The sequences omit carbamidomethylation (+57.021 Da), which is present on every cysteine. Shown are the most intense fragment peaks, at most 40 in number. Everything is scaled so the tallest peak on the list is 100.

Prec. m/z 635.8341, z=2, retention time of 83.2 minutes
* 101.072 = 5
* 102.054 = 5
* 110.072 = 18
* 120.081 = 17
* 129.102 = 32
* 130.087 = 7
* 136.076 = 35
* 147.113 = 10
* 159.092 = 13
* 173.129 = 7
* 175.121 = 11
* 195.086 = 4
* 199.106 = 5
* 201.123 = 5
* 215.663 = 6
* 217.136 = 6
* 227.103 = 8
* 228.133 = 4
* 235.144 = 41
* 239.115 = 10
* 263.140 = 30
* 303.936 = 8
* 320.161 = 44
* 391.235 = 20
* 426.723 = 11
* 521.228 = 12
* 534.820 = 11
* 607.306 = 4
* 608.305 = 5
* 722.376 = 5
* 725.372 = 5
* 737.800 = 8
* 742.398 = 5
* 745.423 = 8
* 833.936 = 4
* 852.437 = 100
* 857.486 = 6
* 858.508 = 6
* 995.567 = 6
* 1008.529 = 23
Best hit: YVGVPFYNVGR
Conf.: 0.99
Chemical formula: C61H87N15O15 | Intensity explained: 55% | Taxon: Mus musculus | Stretches of unproven order: Y1-V2, P5-G10
Identified fragments: imm. F at 120.081 | imm. Y at 136.076 | y_1 at 175.121 | a_2 at 235.144 | b_2 at 263.140 | b_3 at 320.161 | y_7++ at 426.723 | y_7 at 852.437 | y_9 at 1008.529

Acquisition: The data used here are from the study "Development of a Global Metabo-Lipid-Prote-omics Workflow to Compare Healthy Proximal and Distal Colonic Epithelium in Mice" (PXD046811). Sample origin: Mus musculus. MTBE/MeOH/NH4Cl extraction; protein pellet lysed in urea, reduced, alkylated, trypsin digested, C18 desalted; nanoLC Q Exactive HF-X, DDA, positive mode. The sample: genotype: wild type; health: healthy. Digested with trypsin. Run on Q Exactive HF-X, fragmented with HCD.